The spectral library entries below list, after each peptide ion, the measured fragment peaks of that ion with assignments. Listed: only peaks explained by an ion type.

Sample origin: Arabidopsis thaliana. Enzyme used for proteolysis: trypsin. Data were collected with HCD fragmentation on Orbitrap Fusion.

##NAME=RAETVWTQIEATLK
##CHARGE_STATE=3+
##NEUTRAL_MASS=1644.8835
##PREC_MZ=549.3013
102.054;34[immonium E] 147.112;14[y1] 159.091;100[immonium W] 260.197;12[y2] 361.243;23[y3]
392.733;10[y7-18^2] 432.280;14[y4] 458.236;29[b4] 529.307;26[a5] 557.304;78[b5]
561.324;22[y5] 656.404;25[y6-18] 674.403;31[y6] 715.383;22[a6] 743.382;22[b6]
785.439;13[y7-17] 786.449;14[y7-17 M+1] 802.465;16[y7] 903.515;19[y8]
Match confidence: 99%

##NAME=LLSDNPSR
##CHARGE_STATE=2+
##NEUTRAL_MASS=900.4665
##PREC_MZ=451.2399
86.096;100[immonium L/I] 175.118;10[y1] 199.180;58[a2] 227.175;13[b2] 342.176;8[y3-17]
359.203;10[y3] 442.239;3[p-18^2] 456.224;5[y4-17] 473.246;38[y4] 588.273;9[y5]
657.297;5[y6-18] 658.273;3[y6-17] 675.304;97[y6] 788.385;16[y7]
Match confidence: 99%

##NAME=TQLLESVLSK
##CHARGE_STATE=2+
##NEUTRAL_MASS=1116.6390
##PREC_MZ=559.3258
84.045;8[immonium E-18] 84.082;9[immonium K-17] 86.097;34[immonium L/I] 101.072;5[immonium Q] 129.104;12[y1-18]
147.115;13[y1] 202.121;5[a2] 212.106;10[b2-18] 213.087;5[b2-17] 227.180;4[int(LL)]
230.117;100[b2] 234.148;13[y2] 243.136;5[int(LE)] 343.203;18[b3] 347.234;21[y3]
429.238;7[int(LESV)] 443.256;5[int(LLES)] 499.804;6[y9-18^2] 533.339;17[y5] 662.383;35[y6]
775.468;56[y7] 888.555;86[y8]
Match confidence: 99%

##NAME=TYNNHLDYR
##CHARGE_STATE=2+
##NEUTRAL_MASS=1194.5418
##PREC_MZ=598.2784
110.071;4[immonium H] 136.075;11[immonium Y] 158.092;2[y1-17] 175.119;10[y1] 237.123;50[a2]
247.108;4[b2-18] 252.109;2[int(NH)] 265.118;18[b2] 278.113;2[int(YN)] 321.156;4[y2-17]
338.182;100[y2] 352.179;4[y5^2] 366.177;3[int(HLD)] 409.199;5[y6^2] 453.209;9[y3]
457.709;7[y7-17^2] 466.222;10[y7^2] 480.220;3[int(NHLD)] 493.205;2[b4] 539.243;2[y8-17^2]
547.755;8[y8^2] 566.293;12[y4] 589.764;9[p-17^2] 602.269;6[a5] 630.264;6[b5]
703.353;16[y5] 715.351;2[a6] 743.345;3[b6] 800.368;3[y6-17] 817.395;12[y6]
841.348;7[b7-17] 858.374;14[b7] 914.412;8[y7-17] 931.437;27[y7]
Match confidence: 99%

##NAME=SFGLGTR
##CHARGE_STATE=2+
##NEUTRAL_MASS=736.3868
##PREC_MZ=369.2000
86.096;5[immonium L/I] 112.086;2[immonium R-17] 120.080;38[immonium F] 131.081;2[int(GT-28)] 143.118;6[int(GL-28)]
158.092;8[y1-17] 159.076;3[int(GT)] 171.113;3[int(GL)] 175.119;12[y1] 205.098;1[int(FG)]
207.112;100[a2] 228.134;2[int(GLG)] 235.107;9[b2] 259.139;4[y2-17] 276.165;2[y2]
292.129;4[b3] 316.161;10[y3-17] 329.181;1[int(GLGT)] 333.187;14[y3] 429.248;2[y4-17]
446.271;8[y4] 485.284;1[y5-18] 486.266;5[y5-17] 503.292;70[y5] 650.361;2[y6]
Match confidence: 99%